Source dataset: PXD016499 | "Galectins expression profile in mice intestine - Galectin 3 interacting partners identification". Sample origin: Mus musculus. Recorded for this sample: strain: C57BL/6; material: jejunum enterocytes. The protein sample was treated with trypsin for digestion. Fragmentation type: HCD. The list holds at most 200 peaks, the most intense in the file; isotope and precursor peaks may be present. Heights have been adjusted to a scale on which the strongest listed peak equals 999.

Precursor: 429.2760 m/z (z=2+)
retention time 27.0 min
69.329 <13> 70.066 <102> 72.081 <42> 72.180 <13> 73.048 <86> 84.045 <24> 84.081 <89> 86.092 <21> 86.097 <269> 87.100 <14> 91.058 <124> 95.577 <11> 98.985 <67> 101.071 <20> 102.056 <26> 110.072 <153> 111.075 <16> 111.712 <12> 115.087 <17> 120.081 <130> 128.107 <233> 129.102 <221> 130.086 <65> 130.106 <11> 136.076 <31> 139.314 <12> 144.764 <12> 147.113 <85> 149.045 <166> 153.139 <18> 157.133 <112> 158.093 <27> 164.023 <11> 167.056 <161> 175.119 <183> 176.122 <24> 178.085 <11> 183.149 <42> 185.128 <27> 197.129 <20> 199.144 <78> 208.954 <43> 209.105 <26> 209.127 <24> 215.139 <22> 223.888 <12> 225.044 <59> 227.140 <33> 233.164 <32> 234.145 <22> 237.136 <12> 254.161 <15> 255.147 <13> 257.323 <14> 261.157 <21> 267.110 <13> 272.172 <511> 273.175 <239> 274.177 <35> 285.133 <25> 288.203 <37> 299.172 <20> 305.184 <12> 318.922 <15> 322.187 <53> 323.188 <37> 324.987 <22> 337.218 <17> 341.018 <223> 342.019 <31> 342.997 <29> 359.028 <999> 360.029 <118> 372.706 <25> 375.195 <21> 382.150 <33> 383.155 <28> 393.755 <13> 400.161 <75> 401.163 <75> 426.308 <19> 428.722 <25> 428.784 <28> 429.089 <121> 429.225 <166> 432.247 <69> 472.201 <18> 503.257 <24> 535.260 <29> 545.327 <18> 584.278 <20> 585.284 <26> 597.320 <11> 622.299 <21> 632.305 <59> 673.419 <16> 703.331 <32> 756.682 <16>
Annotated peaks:
147.113,y1
234.145,y2
432.247,y4
545.327,y5
673.419,y6
337.218,y6 2+
393.755,y7 2+
185.128,b2
426.308,b4
129.102,y1-H2O
130.086,y1-NH3
157.133,a2
70.066,imm(P)
84.081,imm(K-NH3)
86.097,imm(L/I)
87.100,imm(L/I) isotope
130.106,y1-H2O isotope
Peptide call: ALKIPTSK - highly likely
PTMs: none | Error: -0.9 ppm | Share of listed intensity explained: 18% | From protein: Xanthine dehydrogenase/oxidase (Xdh, Q00519) | Location: 1056-1063 | Protein's organism: Mus musculus | Measured neutral mass: 856.537 Da